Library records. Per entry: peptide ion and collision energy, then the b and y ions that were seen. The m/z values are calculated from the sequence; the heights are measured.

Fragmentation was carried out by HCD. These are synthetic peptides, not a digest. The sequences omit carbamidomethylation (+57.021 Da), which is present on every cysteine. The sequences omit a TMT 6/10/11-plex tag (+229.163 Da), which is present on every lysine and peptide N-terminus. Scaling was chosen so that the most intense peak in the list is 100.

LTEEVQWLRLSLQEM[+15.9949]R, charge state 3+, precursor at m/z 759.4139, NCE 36
175.119	40	y1
322.154	23	y2
343.254	31	b1
444.302	10	b2
573.345	22	b3
579.255	2	y4
581.324	1	y9 2+
692.340	1	y5
692.893	22	b9 2+
702.387	68	b4
749.435	8	b10 2+
779.372	4	y6
787.927	5	y12 2+
792.951	22	b11 2+
801.456	40	b5
849.493	22	b12 2+
852.448	3	y13 2+
892.456	9	y7
913.522	52	b13 2+
929.514	63	b6
978.044	100	b14 2+
1051.561	10	b15 2+
1115.593	12	b7
1228.677	5	b8

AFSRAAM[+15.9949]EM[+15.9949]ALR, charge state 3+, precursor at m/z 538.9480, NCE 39
175.119	100	y1
288.203	11	y2
301.207	18	b1
346.208	41	b4 2+
359.240	27	y3
381.727	6	b5 2+
417.245	11	b6 2+
448.276	26	b2
490.763	11	b7 2+
506.276	9	y4
535.308	18	b3
555.284	19	b8 2+
628.802	10	b9 2+
635.318	8	y5
664.320	4	b10 2+

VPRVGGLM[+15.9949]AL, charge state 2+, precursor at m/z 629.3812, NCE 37
132.102	12	y1
203.139	25	y2
329.239	100	b1
454.798	12	b7 2+
528.315	38	b8 2+
929.524	25	y9

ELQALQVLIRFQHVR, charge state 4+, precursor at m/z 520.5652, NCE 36
175.119	32	y1
274.187	4	y2
356.886	2	y8 3+
359.213	18	b1
411.246	2	y3
421.741	6	y6 2+
472.297	32	b2
478.283	17	y7 2+
534.825	49	y8 2+
539.305	3	y4
584.359	78	y9 2+
600.355	63	b3
648.388	100	y10 2+
671.393	88	b4
686.373	8	y5
704.930	26	y11 2+
740.449	21	y12 2+
784.477	17	b5
912.535	6	b6

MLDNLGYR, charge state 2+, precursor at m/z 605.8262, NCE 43
175.119	95	y1
338.182	11	y2
361.211	60	b1
395.204	15	y3
474.295	28	b2
508.288	24	y4
589.322	100	b3
622.331	98	y5
703.365	89	b4
737.358	10	y6
816.449	13	b5
850.442	17	y7
873.470	24	b6

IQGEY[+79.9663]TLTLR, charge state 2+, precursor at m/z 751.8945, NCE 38
175.119	100	y1
288.203	29	y2
343.254	82	b1
389.251	22	y3
471.313	48	b2
502.335	10	y4
528.334	12	b3
603.382	5	y5
657.377	39	b4
846.412	13	y6
900.407	19	b5
975.455	3	y7
1001.454	26	b6
1032.476	31	y8
1114.538	14	b7
1215.586	6	b8
1328.670	12	b9

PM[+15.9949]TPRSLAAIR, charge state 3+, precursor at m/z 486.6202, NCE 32
175.119	100	y1
272.184	3	y5 2+
288.203	4	y2
359.240	10	y3
414.734	14	b5 2+
430.277	35	y4
442.277	73	y8 2+
458.250	3	b6 2+
474.258	10	b2
492.801	9	y9 2+
514.792	5	b7 2+
543.361	17	y5
550.310	20	b8 2+
566.319	3	y10 2+
575.306	16	b3
585.829	72	b9 2+
630.393	41	y6
642.371	40	b10 2+
1170.650	4	b9

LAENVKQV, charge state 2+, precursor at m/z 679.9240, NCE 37
343.254	100	b1
414.291	44	b2
543.334	69	b3
557.355	61	b6 2+
603.403	83	y3
621.385	53	b7 2+
657.377	67	b4
702.471	24	y4
756.445	47	b5
816.514	30	y5
945.557	29	y6
1016.594	67	y7